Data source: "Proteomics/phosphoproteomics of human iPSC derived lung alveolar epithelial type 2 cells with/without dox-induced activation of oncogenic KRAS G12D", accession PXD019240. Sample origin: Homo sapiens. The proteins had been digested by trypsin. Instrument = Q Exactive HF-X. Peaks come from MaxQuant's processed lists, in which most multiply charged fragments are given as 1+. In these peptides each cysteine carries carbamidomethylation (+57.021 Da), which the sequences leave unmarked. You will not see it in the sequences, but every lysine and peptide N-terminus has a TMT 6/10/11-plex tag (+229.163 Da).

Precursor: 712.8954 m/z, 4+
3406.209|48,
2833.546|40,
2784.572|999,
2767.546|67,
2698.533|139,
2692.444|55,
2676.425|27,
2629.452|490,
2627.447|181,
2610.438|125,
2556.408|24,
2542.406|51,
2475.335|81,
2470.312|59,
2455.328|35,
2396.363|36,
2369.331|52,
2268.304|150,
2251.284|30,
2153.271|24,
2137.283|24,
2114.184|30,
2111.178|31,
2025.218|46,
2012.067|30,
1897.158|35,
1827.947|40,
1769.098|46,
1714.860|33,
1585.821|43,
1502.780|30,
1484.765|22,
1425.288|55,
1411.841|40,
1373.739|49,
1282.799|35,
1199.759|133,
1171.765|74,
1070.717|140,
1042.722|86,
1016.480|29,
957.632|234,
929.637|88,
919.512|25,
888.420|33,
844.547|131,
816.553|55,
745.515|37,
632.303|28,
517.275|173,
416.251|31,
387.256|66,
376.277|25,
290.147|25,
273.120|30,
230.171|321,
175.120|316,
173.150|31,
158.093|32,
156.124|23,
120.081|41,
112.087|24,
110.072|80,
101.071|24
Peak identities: {"Q immonium": 101.071, "R-NH3 immonium": 112.087, "y_1-NH3": 158.093, "y_1": 175.120, "tag ion": 230.171, "y_2-NH3": 273.120, "y_2": 290.147, "b_2^2": 387.256, "b_1": 416.251, "y_4": 517.275, "y_5": 632.303, "a_2": 745.515, "a_3": 816.553, "b_3": 844.547, "y_7": 888.420, "a_4": 929.637, "b_4": 957.632, "y_8": 1016.480, "a_5": 1042.722, "b_5": 1070.717, "a_6": 1171.765, "b_6": 1199.759, "b_7-CH4SO": 1282.799, "y_9": 1373.739, "b_8-CH4SO": 1411.841, "y_10-H2O": 1484.765, "y_10": 1502.780, "y_11-CH4SO": 1585.821, "y_12-CH4SO": 1714.860, "b_9-CH4SO": 1769.098, "y_13-CH4SO": 1827.947, "b_10-CH4SO": 1897.158, "y_15-CH4SO": 2012.067, "b_11-CH4SO": 2025.218, "b_12-CH4SO": 2153.271, "b_13-CH4SO": 2268.304, "y_16-CH4SO": 2369.331, "b_14-CH4SO": 2396.363, "b_15-NH3": 2542.406}
Interpretation: WKALIEM[Oxidation]EKQQQDQVDR
Posterior probability: 0.99
Molecular formula: C116[13C]12H209N30[15N]3O37S
Theoretical neutral mass: 2847.5521 Da
Precursor error: +0.1 ppm
Intensity explained: 51%
Bond coverage: 14 of 16
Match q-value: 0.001
From protein: Non-POU domain-containing octamer-binding protein (NONO, Q15233)
Taxon: Homo sapiens
Residues whose order the peaks leave open: Q14-V15